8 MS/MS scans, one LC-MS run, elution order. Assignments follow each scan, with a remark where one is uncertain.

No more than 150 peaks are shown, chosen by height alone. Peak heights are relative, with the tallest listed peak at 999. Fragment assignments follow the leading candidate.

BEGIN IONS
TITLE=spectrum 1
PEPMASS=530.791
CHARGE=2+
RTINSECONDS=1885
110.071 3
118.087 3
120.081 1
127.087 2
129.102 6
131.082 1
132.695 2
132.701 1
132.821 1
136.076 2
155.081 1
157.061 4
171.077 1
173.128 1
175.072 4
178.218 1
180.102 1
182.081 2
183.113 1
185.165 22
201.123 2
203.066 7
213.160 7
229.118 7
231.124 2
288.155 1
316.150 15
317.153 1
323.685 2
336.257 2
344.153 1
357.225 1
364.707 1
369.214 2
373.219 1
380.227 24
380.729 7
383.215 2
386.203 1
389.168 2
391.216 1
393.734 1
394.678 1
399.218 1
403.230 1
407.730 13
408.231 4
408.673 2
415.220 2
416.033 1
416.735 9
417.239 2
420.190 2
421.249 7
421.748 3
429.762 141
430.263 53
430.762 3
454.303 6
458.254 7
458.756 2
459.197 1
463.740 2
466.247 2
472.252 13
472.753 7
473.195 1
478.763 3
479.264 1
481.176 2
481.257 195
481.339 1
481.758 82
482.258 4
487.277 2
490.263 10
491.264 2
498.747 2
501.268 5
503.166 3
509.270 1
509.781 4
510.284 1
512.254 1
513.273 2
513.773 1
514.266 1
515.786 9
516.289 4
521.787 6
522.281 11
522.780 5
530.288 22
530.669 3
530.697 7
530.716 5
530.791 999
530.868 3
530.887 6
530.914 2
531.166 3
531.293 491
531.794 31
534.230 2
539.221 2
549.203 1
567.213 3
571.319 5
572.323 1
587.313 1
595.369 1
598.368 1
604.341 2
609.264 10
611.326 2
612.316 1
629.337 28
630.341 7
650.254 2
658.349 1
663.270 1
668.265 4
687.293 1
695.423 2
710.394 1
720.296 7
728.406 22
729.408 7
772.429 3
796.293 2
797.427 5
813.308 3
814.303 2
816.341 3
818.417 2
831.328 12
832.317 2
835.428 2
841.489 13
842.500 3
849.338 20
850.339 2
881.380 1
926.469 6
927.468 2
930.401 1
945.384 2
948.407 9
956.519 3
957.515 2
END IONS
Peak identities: y1 (118.087) | a2 (175.072) | internal-LV-CO (185.165) | b2 (203.066) | internal-LV (213.160) | y2-H2O (229.118) | a3 (288.155) | b3 (316.150) | b3 isotope (317.153) | y5++ (323.685) | y6-NH3++ (364.707) | y6++ (373.219) | y3-NH3 (386.203) | b7-NH3++ (399.218) | y3 (403.230) | b7++ (407.730) | b7++ isotope (408.231) | b4 (415.220) | y7-NH3++ (421.249) | y7-NH3++ isotope (421.748) | y7++ (429.762) | y7++ isotope (430.263) | y7++ 2nd isotope (430.762) | b8-NH3++ (463.740) | b8++ (472.252) | b8++ isotope (472.753) | y8-NH3++ (478.763) | y8-NH3++ isotope (479.264) | y8++ (487.277) | y4 (490.263) | y4 isotope (491.264) | precursor-H2O++ (521.787) | precursor-NH3++ (522.281) | precursor-NH3++ isotope (522.780) | precursor++ (530.791) | b5 (571.319) | b5 isotope (572.323) | y5-NH3 (629.337) | y5-NH3 isotope (630.341) | b6 (658.349) | y6-NH3 (728.406) | y6-NH3 isotope (729.408) | b7-NH3 (797.427) | y7-NH3 (841.489) | y7-NH3 isotope (842.500) | b8-NH3 (926.469) | b8-NH3 isotope (927.468) | y8-NH3 (956.519) | y8-NH3 isotope (957.515)
Proposed peptide: SDLVRSREV (prob. 99%)
PTMs: none
Intensity explained: 57%
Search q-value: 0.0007
Protein match: GTP-binding protein RAD (RRAD, P55042)

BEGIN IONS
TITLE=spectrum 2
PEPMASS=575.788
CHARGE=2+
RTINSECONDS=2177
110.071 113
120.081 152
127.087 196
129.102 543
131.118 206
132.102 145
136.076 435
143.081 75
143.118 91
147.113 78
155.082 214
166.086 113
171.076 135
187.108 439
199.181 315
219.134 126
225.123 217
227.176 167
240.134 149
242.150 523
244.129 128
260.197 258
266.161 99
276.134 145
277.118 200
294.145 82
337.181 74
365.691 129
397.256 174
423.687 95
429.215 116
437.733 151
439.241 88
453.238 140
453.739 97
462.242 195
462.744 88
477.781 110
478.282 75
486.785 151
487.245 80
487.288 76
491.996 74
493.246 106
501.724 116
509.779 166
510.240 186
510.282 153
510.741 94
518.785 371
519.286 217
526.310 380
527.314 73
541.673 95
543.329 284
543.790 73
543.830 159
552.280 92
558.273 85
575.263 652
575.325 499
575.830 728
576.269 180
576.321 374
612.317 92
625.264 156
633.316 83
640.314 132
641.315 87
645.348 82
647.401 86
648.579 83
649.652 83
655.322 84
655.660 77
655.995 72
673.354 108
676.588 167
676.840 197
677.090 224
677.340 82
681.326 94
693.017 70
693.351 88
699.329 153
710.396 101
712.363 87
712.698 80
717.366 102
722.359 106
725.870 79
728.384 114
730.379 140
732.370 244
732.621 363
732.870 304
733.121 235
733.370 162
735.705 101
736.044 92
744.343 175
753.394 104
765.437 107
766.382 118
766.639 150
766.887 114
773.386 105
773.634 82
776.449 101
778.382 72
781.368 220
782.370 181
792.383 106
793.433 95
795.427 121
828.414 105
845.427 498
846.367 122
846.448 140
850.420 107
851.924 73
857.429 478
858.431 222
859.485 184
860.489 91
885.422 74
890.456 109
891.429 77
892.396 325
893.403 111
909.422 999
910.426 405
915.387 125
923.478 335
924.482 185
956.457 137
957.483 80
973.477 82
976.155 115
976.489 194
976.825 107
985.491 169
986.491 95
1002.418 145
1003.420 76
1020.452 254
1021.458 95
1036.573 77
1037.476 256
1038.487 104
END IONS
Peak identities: imm(F) (120.081) | y1 (166.086) | b2-NH3 (225.123) | b2 (242.150) | y2-H2O (276.134) | y2-NH3 (277.118) | y2 (294.145) | b7++ (429.215) | b8++ (493.246) | y8-H2O++ (510.240) | internal-QQRP (510.282) | y8-H2O++ isotope (510.741) | b4 (526.310) | b4 isotope (527.314) | precursor-CH4SO++ (543.790) | y5 (625.264) | b6 (710.396) | y6-CH4SO (717.366) | y6 (781.368) | y6 isotope (782.370) | b7-CH4SO (793.433) | y7-CH4SO (845.427) | b7 (857.429) | b7 isotope (858.431) | y7-NH3 (892.396) | y7-NH3 isotope (893.403) | y7 (909.422) | y7 isotope (910.426) | b8 (985.491) | b8 isotope (986.491) | y8-NH3 (1020.452) | y8-NH3 isotope (1021.458) | y8 (1037.476) | y8 isotope (1038.487)
Proposed peptide: IQQRPSM(ox)QF (prob. 99%)
PTMs: oxidation on M7
Intensity explained: 29%
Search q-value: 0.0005
Protein match: Protein zyg-11 homolog B (ZYG11B, Q9C0D3)

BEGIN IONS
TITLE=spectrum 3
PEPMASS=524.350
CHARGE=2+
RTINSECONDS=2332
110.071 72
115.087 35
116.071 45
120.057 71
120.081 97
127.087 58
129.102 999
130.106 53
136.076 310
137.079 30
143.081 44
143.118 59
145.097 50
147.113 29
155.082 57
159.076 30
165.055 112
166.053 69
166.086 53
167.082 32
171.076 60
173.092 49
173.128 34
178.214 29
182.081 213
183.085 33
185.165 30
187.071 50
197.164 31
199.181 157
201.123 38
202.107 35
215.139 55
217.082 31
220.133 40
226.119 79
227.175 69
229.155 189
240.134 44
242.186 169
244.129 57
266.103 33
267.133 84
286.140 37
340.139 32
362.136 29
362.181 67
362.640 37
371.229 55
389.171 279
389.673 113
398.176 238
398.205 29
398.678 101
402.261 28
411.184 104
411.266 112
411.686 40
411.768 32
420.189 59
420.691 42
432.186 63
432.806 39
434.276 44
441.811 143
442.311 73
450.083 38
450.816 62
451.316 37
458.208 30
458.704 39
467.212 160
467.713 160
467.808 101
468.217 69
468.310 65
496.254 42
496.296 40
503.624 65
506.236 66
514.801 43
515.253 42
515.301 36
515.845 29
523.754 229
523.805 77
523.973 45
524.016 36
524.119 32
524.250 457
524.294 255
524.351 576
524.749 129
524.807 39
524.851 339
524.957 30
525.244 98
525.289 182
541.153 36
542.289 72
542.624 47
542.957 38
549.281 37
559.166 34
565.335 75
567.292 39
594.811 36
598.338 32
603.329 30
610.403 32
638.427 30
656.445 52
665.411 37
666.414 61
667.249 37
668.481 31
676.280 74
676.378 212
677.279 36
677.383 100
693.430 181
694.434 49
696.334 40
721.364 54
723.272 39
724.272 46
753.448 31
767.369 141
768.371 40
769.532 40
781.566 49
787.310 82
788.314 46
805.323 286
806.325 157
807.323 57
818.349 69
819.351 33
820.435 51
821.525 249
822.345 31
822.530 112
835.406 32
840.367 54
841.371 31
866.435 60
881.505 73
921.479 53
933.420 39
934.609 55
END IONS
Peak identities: imm(F) (120.081) | y1 (166.086) | a2 (199.181) | b2 (227.175) | b4++ (242.186) | y2 (267.133) | y7-H2O++ (402.261) | y7++ (411.266) | y7++ isotope (411.768) | b8-H2O++ (432.806) | b8++ (441.811) | b8++ isotope (442.311) | y8++ (467.808) | y8++ isotope (468.310) | precursor++ (524.351) | precursor++ isotope (524.851) | y5 (565.335) | b6 (668.481) | y6 (693.430) | y6 isotope (694.434) | b7 (781.566) | y7 (821.525) | y7 isotope (822.530) | y8 (934.609)
Proposed peptide: ILKKGKLTF (prob. 99%)
PTMs: none
Intensity explained: 23%
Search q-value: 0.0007
Protein match: Nesprin-2 (SYNE2, Q8WXH0)

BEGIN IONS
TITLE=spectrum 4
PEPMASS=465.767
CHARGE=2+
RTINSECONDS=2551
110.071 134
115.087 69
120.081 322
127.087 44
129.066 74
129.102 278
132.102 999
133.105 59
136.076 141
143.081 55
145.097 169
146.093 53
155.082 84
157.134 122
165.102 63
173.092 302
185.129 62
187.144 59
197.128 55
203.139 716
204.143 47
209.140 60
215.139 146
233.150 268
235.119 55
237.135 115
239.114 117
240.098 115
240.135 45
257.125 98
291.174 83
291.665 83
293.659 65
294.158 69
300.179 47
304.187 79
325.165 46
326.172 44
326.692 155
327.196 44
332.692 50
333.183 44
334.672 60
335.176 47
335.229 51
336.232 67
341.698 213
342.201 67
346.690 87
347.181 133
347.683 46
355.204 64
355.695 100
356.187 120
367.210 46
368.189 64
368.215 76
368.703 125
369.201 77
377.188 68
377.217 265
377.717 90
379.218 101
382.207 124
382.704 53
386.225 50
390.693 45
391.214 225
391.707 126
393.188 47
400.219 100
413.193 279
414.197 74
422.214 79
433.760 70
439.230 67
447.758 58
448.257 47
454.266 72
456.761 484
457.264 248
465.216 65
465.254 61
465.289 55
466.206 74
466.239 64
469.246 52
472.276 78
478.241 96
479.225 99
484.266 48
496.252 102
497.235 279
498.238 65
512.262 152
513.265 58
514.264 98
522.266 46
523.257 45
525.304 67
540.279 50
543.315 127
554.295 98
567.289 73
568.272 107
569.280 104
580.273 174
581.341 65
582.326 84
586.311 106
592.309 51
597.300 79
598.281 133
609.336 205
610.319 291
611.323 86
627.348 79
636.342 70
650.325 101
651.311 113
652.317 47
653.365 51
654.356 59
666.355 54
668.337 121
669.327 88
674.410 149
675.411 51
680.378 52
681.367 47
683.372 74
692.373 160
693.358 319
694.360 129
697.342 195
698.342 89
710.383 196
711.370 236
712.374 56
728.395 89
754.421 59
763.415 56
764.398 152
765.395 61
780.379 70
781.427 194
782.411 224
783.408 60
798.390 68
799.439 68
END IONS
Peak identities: y1 (132.102) | y1 isotope (133.105) | y2-H2O (185.129) | y2 (203.139) | y2 isotope (204.143) | b2-H2O (239.114) | b2-NH3 (240.098) | b2 (257.125) | y3 (304.187) | b6-H2O++ (355.695) | b6-NH3++ (356.187) | b3-H2O (367.210) | b7-H2O++ (391.214) | b7-NH3++ (391.707) | b7++ (400.219) | precursor-H2O++ (456.761) | precursor-H2O++ isotope (457.264) | internal-KEIT (472.276) | b4-H2O (496.252) | b4-NH3 (497.235) | b4-NH3 isotope (498.238) | b4 (514.264) | b5-H2O (609.336) | b5-NH3 (610.319) | b5-NH3 isotope (611.323) | b5 (627.348) | y6 (674.410) | y6 isotope (675.411) | b6-H2O (710.383) | b6-NH3 (711.370) | b6-NH3 isotope (712.374) | b6 (728.395) | b7-H2O (781.427) | b7-NH3 (782.411) | b7-NH3 isotope (783.408) | b7 (799.439)
Proposed peptide: QQKEITAL (prob. 99%)
PTMs: none
Intensity explained: 37%
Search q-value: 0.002
Protein match: Butyrophilin subfamily 3 member A2 (BTN3A2, P78410)

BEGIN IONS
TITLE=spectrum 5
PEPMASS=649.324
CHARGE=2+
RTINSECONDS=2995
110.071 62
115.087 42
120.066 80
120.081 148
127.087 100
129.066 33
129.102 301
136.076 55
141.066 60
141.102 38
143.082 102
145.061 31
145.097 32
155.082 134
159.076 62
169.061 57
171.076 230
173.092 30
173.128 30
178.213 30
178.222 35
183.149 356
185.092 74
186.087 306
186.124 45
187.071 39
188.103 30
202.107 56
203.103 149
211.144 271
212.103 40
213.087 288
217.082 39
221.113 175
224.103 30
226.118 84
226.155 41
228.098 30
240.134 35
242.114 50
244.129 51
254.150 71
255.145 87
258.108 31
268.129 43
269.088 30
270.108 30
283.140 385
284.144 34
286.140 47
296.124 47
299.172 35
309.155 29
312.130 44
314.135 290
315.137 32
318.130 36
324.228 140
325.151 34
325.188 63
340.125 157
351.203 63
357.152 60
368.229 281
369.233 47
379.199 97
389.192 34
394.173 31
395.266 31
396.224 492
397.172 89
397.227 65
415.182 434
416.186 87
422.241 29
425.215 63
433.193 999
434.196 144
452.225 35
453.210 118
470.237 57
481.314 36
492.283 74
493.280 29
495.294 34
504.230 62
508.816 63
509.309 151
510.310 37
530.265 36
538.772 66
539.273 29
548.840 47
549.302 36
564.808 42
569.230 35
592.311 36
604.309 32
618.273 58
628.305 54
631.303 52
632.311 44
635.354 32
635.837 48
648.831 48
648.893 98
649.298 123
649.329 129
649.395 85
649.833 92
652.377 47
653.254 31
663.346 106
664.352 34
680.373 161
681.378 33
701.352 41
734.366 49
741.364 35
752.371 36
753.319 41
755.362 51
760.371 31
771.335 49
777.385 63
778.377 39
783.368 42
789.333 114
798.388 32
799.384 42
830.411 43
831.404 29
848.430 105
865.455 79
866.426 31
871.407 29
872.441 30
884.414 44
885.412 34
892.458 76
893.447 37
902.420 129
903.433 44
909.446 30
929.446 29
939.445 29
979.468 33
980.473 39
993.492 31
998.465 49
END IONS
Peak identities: y1 (120.066) | internal-GA (129.066) | b2-NH3 (169.061) | internal-PI-CO (183.149) | internal-PD-CO (185.092) | b2 (186.087) | y2-H2O (203.103) | internal-PI (211.144) | internal-NP (212.103) | internal-PD (213.087) | internal-DT (217.082) | y2 (221.113) | internal-GAP (226.118) | a3 (255.145) | b3 (283.140) | b3 isotope (284.144) | internal-PDT-H2O (296.124) | internal-PDT (314.135) | internal-PDT isotope (315.137) | y3-H2O (318.130) | internal-PII (324.228) | internal-NPI (325.188) | a4 (368.229) | a4 isotope (369.233) | b4-NH3 (379.199) | b4 (396.224) | b4 isotope (397.227) | y4-H2O (415.182) | y4-H2O isotope (416.186) | y4 (433.193) | y4 isotope (434.196) | a5 (481.314) | b5-NH3 (492.283) | internal-PIIGN (495.294) | y5 (504.230) | b5 (509.309) | b5 isotope (510.310) | b6-NH3 (549.302) | y7 (618.273) | a7 (652.377) | b7-NH3 (663.346) | b7-NH3 isotope (664.352) | b7 (680.373) | b7 isotope (681.378) | y9-H2O (771.335) | b9-NH3 (777.385) | y9 (789.333) | b10-NH3 (848.430) | b10 (865.455) | y10-H2O (884.414) | y10-H2O isotope (885.412) | y10 (902.420)
Proposed peptide: ANPIIGNGGAPDTT (prob. 98%)
PTMs: none
Intensity explained: 57%
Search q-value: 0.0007
Protein match: Carbamoyl-phosphate synthase [ammonia], mitochondrial (CPS1, P31327)

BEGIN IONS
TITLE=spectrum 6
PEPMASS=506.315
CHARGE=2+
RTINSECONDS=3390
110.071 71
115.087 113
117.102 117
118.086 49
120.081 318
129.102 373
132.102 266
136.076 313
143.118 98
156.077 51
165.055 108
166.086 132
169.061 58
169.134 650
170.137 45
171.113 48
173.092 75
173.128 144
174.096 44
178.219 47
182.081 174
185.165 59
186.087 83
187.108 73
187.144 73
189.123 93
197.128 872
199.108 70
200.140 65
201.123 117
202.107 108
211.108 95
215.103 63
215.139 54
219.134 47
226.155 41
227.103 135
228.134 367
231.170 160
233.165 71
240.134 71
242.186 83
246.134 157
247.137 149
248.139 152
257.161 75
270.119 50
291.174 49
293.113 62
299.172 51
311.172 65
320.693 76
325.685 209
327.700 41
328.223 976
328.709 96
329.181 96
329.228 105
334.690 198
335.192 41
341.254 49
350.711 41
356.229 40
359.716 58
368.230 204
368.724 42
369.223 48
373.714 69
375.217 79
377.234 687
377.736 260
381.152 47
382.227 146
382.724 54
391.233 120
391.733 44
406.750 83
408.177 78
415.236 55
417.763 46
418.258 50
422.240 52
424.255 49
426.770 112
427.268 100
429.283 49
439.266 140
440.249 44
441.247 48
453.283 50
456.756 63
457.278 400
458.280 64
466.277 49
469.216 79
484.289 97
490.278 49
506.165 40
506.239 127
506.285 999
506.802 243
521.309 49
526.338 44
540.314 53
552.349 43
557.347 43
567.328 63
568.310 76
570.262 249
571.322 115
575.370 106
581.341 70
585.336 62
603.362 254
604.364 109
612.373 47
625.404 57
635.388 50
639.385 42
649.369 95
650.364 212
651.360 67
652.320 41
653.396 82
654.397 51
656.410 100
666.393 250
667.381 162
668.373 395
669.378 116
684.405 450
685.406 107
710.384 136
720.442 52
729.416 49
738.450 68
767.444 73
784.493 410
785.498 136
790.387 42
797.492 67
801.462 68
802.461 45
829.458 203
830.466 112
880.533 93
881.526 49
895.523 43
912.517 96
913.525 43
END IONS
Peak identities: y1 (132.102) | a2 (200.140) | b2-NH3 (211.108) | b2 (228.134) | y2 (231.170) | internal-QSI-H2O (311.172) | y3 (328.223) | internal-QSI (329.181) | y3 isotope (329.228) | b3 (356.229) | b7-H2O++ (382.227) | b7-NH3++ (382.724) | b7++ (391.233) | b7++ isotope (391.733) | internal-KQSI (457.278) | internal-KQSI isotope (458.280) | b4-H2O (466.277) | b4 (484.289) | b5 (571.322) | a6 (656.410) | b6-H2O (666.393) | b6-NH3 (667.381) | b6 (684.405) | b6 isotope (685.406) | y7 (784.493) | y7 isotope (785.498) | b8 (880.533) | y8-NH3 (895.523)
Proposed peptide: VQKQSIPVL (prob. 60%); or NLKTVQPVL (prob. 40%)

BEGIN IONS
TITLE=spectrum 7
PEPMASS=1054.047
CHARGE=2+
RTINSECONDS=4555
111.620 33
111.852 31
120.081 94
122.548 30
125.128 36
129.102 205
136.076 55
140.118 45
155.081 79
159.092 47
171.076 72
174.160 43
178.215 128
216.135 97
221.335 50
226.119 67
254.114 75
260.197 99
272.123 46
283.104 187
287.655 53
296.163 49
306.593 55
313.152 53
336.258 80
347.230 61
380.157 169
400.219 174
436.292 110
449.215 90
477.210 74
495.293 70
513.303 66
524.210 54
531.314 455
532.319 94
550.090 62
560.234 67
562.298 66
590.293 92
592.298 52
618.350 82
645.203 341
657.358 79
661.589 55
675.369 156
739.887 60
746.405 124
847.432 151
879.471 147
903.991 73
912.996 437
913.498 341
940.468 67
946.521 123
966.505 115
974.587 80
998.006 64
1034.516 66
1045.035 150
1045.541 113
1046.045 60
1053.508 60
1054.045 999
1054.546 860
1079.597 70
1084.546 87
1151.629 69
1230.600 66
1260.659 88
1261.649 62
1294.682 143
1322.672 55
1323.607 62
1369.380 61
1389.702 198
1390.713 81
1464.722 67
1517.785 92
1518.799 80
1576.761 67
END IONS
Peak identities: imm(W) (159.092) | internal-SK (216.135) | internal-SPS-H2O (254.114) | y2 (260.197) | internal-SPS (272.123) | b3 (283.104) | internal-AGSP (313.152) | y3 (347.230) | b4 (380.157) | internal-QSLA (400.219) | internal-PPLK (436.292) | a5 (449.215) | b5 (477.210) | y5-H2O (513.303) | y5 (531.314) | y5 isotope (532.319) | a6 (562.298) | b6 (590.293) | y6 (618.350) | y7-H2O (657.358) | y7 (675.369) | y8 (746.405) | b8 (847.432) | y17-H2O++ (903.991) | y17++ (912.996) | y17++ isotope (913.498) | y10 (946.521) | precursor-H2O++ (1045.035) | precursor-H2O++ isotope (1045.541) | precursor-H2O++ 2nd isotope (1046.045) | precursor++ (1054.045) | precursor++ isotope (1054.546) | b11-H2O (1230.600) | y12 (1260.659) | y13 (1389.702) | y13 isotope (1390.713) | y14 (1517.785) | y14 isotope (1518.799)
Proposed peptide: (pyro)-QGNPPLKEWQSLAGSPSSKL (prob. 99%)
PTMs: cyclisation to pyroglutamate on the N-terminus
Intensity explained: 66%
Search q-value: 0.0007
Protein match: Peroxisomal bifunctional enzyme (EHHADH, Q08426)

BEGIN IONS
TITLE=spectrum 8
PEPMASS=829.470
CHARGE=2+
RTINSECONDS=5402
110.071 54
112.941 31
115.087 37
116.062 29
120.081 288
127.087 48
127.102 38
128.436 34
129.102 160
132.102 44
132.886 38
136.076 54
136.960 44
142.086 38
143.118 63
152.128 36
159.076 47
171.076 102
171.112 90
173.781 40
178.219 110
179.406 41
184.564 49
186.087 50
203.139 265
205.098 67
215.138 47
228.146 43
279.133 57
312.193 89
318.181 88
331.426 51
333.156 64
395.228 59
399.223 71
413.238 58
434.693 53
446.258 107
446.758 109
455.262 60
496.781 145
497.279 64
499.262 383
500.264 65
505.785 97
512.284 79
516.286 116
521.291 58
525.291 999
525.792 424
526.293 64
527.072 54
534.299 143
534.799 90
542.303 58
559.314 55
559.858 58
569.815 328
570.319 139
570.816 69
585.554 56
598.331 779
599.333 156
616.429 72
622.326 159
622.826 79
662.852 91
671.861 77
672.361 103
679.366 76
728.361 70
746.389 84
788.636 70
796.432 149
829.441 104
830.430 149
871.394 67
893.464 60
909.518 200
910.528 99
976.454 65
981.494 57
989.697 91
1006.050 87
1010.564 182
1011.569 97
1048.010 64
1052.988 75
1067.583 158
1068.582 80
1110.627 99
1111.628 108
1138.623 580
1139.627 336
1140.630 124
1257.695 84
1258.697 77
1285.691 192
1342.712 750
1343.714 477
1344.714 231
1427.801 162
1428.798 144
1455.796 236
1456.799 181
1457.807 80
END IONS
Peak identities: imm(F) (120.081) | internal-GI-CO (143.118) | internal-TG (159.076) | internal-GI (171.112) | y2 (203.139) | internal-FG (205.098) | internal-TL (215.138) | internal-PTL (312.193) | internal-FGI (318.181) | internal-GAFG (333.156) | internal-PTLT (413.238) | b8-H2O++ (446.258) | b8-H2O++ isotope (446.758) | b8++ (455.262) | b9-H2O++ (496.781) | b9-H2O++ isotope (497.279) | b4 (499.262) | b4 isotope (500.264) | b9++ (505.785) | b10-H2O++ (525.291) | b10-H2O++ isotope (525.792) | b10-H2O++ 2nd isotope (526.293) | b10++ (534.299) | b10++ isotope (534.799) | b11++ (569.815) | b11++ isotope (570.319) | b11++ 2nd isotope (570.816) | b5 (598.331) | b5 isotope (599.333) | b13-H2O++ (662.852) | b13++ (671.861) | b13++ isotope (672.361) | b7 (796.432) | b8 (909.518) | b8 isotope (910.528) | b9 (1010.564) | b9 isotope (1011.569) | b10 (1067.583) | b10 isotope (1068.582) | a11 (1110.627) | a11 isotope (1111.628) | b11 (1138.623) | b11 isotope (1139.627) | b11 2nd isotope (1140.630) | a12 (1257.695) | a12 isotope (1258.697) | b12 (1285.691) | b13 (1342.712) | b13 isotope (1343.714) | b13 2nd isotope (1344.714) | a14 (1427.801) | a14 isotope (1428.798) | b14 (1455.796) | b14 isotope (1456.799) | b14 2nd isotope (1457.807)
Proposed peptide: RQVDVPTLTGAFGILA (prob. 99%)
PTMs: none
Intensity explained: 76%
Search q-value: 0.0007
Protein match: ATP synthase F(1) complex subunit delta, mitochondrial (ATP5F1D, P30049)

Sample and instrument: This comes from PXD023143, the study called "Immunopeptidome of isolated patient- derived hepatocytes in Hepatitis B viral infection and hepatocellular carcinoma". Taxonomy: Homo sapiens. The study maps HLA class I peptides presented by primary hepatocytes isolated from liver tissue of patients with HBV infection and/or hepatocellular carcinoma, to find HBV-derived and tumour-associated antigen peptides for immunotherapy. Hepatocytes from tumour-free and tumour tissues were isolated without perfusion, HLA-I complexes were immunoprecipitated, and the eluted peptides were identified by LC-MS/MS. Sample details: extract: HLA-I bound peptides (immunoprecipitation). There was no protease digestion in this experiment. The mass spectrometer used was Orbitrap Fusion Lumos, with HCD as the fragmentation method.